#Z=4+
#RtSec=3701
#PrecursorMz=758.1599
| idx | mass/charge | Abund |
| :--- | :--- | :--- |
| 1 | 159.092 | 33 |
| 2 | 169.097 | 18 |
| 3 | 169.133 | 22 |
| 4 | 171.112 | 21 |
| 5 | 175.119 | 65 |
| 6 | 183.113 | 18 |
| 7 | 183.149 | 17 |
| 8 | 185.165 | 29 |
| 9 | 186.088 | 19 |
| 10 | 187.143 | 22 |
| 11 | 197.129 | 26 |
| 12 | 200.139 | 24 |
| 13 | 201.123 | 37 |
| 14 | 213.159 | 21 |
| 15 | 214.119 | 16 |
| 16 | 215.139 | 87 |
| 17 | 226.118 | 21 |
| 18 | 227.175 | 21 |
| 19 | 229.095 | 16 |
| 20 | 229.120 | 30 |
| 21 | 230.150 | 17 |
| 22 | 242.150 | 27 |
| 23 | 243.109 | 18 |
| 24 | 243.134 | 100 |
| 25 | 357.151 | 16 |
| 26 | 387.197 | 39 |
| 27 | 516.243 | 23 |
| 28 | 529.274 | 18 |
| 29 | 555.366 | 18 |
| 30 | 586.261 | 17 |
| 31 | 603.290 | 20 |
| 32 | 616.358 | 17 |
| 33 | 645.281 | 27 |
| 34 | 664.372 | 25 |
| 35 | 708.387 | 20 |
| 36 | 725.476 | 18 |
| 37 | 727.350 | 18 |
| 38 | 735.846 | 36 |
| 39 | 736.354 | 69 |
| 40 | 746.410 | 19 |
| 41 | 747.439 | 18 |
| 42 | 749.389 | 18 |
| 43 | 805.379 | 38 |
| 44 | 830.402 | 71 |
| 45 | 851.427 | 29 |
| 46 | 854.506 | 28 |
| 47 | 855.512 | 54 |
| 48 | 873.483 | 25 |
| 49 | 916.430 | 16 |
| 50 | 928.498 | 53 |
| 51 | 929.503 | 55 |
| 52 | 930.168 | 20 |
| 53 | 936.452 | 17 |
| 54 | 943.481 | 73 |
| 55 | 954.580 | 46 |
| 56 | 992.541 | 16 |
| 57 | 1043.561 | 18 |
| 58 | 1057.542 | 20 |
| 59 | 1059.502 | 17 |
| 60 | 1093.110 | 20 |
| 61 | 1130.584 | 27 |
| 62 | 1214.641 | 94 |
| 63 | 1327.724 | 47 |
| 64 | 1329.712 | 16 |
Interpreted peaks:
- y1, 175.119
- a2, 215.139
- b2, 243.134
- internal-NNQ, 357.151
- y3, 387.197
- y4, 516.243
- y5, 645.281
- y12++, 664.372
- y7, 830.402
- y8, 943.481
- y19++, 1043.561
- y20++, 1093.110
- y11, 1214.641
- y12, 1327.724
Peptide call: LEVNNQFVTLPAYNVIGTILGKEEPDR, strong, 90%
Chemical formula: C136H217N35O43
Theoretical neutral mass: 3028.5870 Da
Precursor mass error: +7.8 ppm
Explained intensity: 36%
Bond coverage: 11 of 26
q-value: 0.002
Measured neutral mass: 3028.610 Da
Order not fixed by the main ion series: L1-E2, V3-F7, T9-V15, G17-I19, G21-K22, P25-D26

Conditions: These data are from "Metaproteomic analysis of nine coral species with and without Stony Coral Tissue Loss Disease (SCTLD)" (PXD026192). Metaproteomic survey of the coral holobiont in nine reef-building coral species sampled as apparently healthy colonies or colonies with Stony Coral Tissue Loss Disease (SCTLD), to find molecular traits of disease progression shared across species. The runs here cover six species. Experimental condition: organism: Meandrina meandrites; material: coral nubbin (tissue with skeleton). The digestion used trypsin. The instrument in this experiment was Orbitrap Fusion Lumos.